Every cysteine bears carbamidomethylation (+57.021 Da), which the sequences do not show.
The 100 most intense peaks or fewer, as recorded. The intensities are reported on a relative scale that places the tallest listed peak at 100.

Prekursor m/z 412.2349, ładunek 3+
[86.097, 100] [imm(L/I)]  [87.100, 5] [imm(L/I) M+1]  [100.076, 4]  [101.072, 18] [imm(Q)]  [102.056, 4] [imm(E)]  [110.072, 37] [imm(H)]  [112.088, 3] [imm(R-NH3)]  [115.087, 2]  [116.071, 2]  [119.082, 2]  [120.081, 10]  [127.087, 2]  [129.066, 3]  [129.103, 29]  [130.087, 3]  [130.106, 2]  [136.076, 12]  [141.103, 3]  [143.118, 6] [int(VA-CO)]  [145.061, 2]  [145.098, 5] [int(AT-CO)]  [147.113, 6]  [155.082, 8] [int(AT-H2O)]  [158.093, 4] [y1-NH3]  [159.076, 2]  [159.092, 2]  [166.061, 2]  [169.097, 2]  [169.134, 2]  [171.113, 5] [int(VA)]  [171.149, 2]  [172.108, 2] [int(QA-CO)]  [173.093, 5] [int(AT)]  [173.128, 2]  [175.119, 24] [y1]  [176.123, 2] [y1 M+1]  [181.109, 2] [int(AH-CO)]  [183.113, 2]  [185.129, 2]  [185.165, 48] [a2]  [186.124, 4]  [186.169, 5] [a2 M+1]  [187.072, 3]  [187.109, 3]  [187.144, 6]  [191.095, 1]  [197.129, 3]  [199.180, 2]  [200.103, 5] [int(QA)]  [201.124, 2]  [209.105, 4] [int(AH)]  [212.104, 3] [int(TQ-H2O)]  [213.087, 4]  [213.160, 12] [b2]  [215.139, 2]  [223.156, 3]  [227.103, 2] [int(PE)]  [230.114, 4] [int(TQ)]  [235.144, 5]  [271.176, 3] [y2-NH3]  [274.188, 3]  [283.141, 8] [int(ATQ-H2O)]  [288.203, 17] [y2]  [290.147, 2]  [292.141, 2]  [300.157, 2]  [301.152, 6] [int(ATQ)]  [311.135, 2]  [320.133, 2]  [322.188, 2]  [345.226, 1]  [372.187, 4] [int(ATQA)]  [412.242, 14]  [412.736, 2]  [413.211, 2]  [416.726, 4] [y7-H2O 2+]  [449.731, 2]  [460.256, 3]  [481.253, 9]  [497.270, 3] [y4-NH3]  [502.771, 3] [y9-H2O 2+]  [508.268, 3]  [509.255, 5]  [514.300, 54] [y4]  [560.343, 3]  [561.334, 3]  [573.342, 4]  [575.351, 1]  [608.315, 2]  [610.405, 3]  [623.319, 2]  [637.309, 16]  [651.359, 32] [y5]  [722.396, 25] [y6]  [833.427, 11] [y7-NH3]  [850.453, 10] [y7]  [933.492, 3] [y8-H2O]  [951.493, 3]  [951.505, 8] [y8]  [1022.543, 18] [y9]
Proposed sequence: LVATQAHPELR
Probability: 99%
Close rivals: none found
Modifications: none | Monoisotopic mass: 1233.6830 Da | Intensity explained: 69% | Cleavages seen: 8 of 10 | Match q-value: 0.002 | Organism: Streptomyces rimosus | Neutral mass: 1233.683 Da | Cleavage: one end was not made by the enzyme

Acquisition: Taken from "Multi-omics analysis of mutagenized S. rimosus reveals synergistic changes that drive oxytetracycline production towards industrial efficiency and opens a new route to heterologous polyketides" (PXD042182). This one is from Streptomyces rimosus subsp. rimosus. Experimental condition: material: cells. The protein sample was treated with trypsin for digestion. The instrument was Q Exactive HF. Charge deconvolution was applied to those fragments whose charge was readable.